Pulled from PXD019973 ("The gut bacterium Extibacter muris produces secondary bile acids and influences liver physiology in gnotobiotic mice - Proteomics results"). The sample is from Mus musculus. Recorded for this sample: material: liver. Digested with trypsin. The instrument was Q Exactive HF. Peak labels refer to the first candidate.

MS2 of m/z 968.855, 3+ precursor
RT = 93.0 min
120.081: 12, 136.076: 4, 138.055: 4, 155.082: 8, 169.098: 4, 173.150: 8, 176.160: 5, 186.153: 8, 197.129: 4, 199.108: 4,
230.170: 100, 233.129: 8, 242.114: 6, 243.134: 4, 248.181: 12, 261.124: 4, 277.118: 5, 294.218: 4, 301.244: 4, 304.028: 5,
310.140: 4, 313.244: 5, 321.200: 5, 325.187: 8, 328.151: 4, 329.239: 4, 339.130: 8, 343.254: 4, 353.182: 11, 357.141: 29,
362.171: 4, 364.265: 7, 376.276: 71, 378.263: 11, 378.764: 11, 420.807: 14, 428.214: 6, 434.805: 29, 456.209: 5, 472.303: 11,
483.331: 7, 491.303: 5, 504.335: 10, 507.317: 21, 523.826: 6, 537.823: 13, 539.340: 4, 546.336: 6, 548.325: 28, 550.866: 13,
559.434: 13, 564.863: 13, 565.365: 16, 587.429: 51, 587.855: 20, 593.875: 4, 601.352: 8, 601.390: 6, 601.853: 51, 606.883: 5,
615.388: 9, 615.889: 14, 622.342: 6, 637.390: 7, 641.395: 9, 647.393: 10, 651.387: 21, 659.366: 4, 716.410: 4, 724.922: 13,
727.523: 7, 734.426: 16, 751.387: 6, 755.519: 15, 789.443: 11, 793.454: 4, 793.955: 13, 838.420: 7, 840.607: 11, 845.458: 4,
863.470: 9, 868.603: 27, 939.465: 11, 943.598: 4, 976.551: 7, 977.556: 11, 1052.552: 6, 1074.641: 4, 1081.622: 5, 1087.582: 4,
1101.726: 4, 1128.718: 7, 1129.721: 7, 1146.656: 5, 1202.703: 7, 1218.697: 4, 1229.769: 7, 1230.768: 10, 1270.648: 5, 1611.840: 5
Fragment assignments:
376.28	y1 +K(+229.16)
507.32	y2 +M
622.34	y3 +D
751.39	y4 +E
838.42	y5 +S
939.47	y6 +T
1052.55	y7 +L
343.25	b1 +(+229.16)-I
943.60	b4 +K(+229.16)EN
472.30	b4^2
1074.64	b5 +M
537.82	b5^2
1202.70	b6 +Q
601.85	b6^2
651.39	b7^2 +V
724.92	b8^2 +F
789.44	b9^2 +E
716.41	b8-NH3^2
601.35	K(+229.16)EN internal
120.08	imm(F)
230.17	tag ion
Hits:
1. (+229.16)-IK(+229.16)ENMQVFEFQLTSEDMK(+229.16)	firm
Modified residues: a TMT 6/10/11-plex tag on the N-terminus, a TMT 6/10/11-plex tag on K2 and a TMT 6/10/11-plex tag on K18; Molecular formula: C121[13C]12H213N26[15N]3O38S2; Calculated monoisotopic mass: 2903.5381 Da; Cleavages seen: 14 of 17; Protein: Estradiol 17 beta-dehydrogenase 5 (Akr1c6, P70694); Organism: Mus musculus; Precursor neutral mass: 2903.543 Da; Residues whose order the peaks leave open: K2-N4, F10-Q11
Probably mixed in: (+229.16)-K(+229.16)PALPYTPGSDVAGIIESVGDK(+229.16) [z=3] - y2 491.30, y3 548.33, y4 647.39, y5 734.43, b3 755.52, y6 863.47, b4 868.60, y7 976.55, b6 1128.72, y9 1146.66, b7 1229.77